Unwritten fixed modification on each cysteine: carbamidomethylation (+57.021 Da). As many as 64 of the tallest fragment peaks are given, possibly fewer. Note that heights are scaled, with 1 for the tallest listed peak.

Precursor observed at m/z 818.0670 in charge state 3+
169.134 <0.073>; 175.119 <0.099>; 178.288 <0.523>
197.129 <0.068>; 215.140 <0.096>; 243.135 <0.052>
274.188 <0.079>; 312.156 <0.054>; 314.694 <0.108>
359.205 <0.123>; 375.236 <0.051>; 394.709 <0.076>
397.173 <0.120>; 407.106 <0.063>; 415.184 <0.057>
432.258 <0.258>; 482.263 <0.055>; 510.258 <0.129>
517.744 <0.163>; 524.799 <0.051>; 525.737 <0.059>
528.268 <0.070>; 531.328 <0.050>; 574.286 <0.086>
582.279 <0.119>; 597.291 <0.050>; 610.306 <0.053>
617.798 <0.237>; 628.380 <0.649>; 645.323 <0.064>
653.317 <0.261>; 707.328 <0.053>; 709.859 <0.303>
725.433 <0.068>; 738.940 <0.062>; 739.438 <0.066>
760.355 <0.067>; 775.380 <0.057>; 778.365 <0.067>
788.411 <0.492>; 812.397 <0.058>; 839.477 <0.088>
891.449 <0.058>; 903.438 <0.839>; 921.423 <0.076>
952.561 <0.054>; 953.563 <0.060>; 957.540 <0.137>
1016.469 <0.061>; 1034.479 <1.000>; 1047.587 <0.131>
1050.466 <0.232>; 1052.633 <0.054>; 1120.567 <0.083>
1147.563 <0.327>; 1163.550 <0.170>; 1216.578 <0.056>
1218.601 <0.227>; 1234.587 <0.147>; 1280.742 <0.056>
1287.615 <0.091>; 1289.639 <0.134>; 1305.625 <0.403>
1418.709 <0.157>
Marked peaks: 175.12: y1 +R, 274.19: y2 +V, 375.24: y3 +T, 432.26: y4 +G, 531.33: y5 +V, 628.38: y6 +P, 314.69: y6++, 788.41: y7 +C, 394.71: y7++, 903.44: y8 +D, 1034.48: y9 +M, 517.74: y9++, 1147.56: y10 +I, 574.29: y10++, 1218.60: y11 +A, 1289.64: y12 +A, 645.32: y12++, 243.14: b2 +EL, 415.18: b4 +DG, 528.27: b5 +L, 778.37: b7 +SY, 921.42: b8 +E(me), 1050.47: b9 +E, 1163.55: b10 +I, 1234.59: b11 +A, 1305.63: b12 +A, 1418.71: b13 +I, 1016.47: y9-H2O, 397.17: b4-H2O, 510.26: b5-H2O, 597.29: b6-H2O, 760.36: b7-H2O, 1216.58: b11-H2O, 1287.62: b12-H2O, 215.14: a2, 812.40: p-NH3+++, 169.13: int PV-CO, 197.13: int PV, 407.11: int MDC
Candidate peptides:
1. ELDGLSYE(me)EIAAIMDCPVGTVR (confidence 0.80)
2. ELDGLSYEE(me)IAAIMDCPVGTVR (confidence 0.10)
Positional isomers that this scan does not fully resolve.
Protein match: ECF RNA polymerase sigma-E factor (rpoE, P0AGB8); Location: 150-171; Precursor neutral mass: 2451.179 Da

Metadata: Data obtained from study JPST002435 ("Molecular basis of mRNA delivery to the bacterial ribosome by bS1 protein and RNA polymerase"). The sample analysed here came from Escherichia coli. Recorded for this sample: fraction: peptide SEC fraction 7. Digestion of the proteins employed trypsin. Instrument and fragmentation method: Orbitrap Fusion Lumos, HCD.